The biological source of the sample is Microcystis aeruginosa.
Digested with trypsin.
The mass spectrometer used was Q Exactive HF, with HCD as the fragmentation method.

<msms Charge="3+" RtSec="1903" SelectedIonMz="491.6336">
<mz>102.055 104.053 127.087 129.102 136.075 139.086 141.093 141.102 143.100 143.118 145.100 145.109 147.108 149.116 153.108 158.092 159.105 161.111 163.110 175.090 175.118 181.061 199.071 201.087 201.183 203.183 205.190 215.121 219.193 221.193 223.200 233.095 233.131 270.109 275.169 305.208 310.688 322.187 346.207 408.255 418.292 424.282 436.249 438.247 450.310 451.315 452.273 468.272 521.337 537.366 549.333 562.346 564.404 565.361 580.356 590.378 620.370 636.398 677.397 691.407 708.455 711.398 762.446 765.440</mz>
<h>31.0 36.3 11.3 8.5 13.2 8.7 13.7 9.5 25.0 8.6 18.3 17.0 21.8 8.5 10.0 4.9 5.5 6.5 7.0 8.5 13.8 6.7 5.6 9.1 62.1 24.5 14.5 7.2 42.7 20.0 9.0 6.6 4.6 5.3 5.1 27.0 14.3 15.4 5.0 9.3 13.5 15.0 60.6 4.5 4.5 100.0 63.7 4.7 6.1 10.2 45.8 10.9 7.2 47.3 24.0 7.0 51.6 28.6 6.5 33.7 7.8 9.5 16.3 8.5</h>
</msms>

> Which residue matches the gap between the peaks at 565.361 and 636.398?
The gap is 71.037, which matches alanine (A), residue mass 71.037.

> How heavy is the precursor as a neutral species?
In daltons, 1471.879, from (m/z − 1.00728) × 3.

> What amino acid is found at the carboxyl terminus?
Lysine, symbol K.

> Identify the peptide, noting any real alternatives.
[iTRAQ8plex]-FIAESGLK[iTRAQ8plex] (0.99)

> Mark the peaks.
| m/z | ion |
|---|---|
| 451.315 | y1 |
| 452.273 | b1 |
| 565.361 | b2 |
| 102.055 | Imm-E |
| 636.398 | b3 |
| 305.208 | intact tag |
| 424.282 | a1 |
| 537.366 | a2 |
| 765.440 | b4 |
| 708.455 | y4 |
| 564.404 | y2 |

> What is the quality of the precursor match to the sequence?
By calculation the m/z is 491.6359, which means an error of -4.8 ppm.

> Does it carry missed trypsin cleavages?
There are none.

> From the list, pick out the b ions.
b1, b2, b3 and b4.

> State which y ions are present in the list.
y1, y2 and y4.